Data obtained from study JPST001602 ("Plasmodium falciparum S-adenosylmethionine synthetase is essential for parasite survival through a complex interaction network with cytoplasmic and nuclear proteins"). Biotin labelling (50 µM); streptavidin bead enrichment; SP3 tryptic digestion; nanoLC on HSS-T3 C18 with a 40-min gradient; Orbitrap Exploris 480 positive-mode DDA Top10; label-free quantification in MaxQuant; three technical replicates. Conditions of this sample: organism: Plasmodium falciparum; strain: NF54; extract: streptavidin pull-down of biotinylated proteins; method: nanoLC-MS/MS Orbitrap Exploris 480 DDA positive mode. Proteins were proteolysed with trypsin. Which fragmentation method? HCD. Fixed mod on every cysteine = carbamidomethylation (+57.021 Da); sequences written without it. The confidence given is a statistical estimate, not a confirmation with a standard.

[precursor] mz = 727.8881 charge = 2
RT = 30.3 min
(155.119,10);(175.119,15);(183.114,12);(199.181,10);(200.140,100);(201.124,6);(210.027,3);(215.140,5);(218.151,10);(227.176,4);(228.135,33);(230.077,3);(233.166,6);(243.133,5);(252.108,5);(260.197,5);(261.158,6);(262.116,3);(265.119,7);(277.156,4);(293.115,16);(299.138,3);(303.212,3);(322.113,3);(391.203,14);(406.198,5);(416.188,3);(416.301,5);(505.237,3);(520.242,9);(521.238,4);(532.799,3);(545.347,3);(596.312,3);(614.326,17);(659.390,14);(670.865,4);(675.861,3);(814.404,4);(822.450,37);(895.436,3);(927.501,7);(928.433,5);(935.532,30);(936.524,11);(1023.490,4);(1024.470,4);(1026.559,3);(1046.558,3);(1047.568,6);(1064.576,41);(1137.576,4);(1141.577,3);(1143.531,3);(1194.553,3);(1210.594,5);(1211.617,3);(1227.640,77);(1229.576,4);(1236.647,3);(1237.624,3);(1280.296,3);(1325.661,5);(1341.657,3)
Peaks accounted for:
| m/z | ion |
|---|---|
| 175.119 | y1+ +R |
| 303.212 | y2+ +K |
| 416.301 | y3+ +L |
| 545.347 | y4+ +E |
| 659.390 | y5+ +N |
| 822.450 | y6+ +Y |
| 935.532 | y7+ +I |
| 1064.576 | y8+ +E |
| 532.799 | y8++ |
| 1227.640 | y9+ +Y |
| 614.326 | y9++ |
| 670.865 | y10++ +I |
| 228.135 | b2+ +NI |
| 391.203 | b3+ +Y |
| 520.242 | b4+ +E |
| 1046.558 | y8-H2O+ |
| 200.140 | a2+ |
| 215.140 | int. EI-CO |
| 243.133 | int. EI |
| 265.119 | int. YE-CO |
| 277.156 | int. IY |
| 293.115 | int. YE |
| 406.198 | int. IYE |
Best candidate: NIYEIYNELKR
Posterior probability: 99%
Alternatives: none in contention
Chemical formula: C66H103N17O20; Matched intensity: 70%; Neutral mass: 1453.762 Da; Residues whose order the peaks leave open: none